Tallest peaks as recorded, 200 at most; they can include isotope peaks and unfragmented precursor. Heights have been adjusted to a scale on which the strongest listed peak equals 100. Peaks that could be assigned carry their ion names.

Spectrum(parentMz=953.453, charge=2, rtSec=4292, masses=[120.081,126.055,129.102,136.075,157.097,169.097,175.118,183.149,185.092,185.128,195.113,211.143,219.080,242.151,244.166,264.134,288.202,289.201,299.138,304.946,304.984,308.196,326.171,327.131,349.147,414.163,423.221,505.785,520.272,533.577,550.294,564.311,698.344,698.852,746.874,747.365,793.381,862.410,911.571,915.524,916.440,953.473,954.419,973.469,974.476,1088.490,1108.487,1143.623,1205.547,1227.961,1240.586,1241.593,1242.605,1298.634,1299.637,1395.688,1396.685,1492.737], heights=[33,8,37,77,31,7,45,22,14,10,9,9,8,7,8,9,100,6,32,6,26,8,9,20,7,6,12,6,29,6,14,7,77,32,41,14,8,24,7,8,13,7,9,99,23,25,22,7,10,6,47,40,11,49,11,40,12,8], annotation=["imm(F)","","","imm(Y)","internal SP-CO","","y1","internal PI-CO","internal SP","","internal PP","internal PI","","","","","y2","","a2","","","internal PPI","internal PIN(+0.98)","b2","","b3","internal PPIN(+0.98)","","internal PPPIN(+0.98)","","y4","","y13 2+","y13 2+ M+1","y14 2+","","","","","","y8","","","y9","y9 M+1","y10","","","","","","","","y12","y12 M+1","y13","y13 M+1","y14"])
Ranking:
#1 YYSPPPIN(+0.98)GPGPDFDLR | high
Calculated monoisotopic mass: 1904.8945 Da
Share of listed intensity explained: 70%
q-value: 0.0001

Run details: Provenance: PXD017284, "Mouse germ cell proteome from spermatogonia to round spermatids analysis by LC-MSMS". The material is from Mus musculus. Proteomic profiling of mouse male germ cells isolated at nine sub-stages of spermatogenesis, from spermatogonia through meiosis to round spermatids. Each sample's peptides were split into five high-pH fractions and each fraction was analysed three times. The sample: material: male germ cells; fraction: fraction 2. The proteins underwent trypsin digestion. Tandem mass spectra were obtained on Q Exactive HF by means of HCD fragmentation.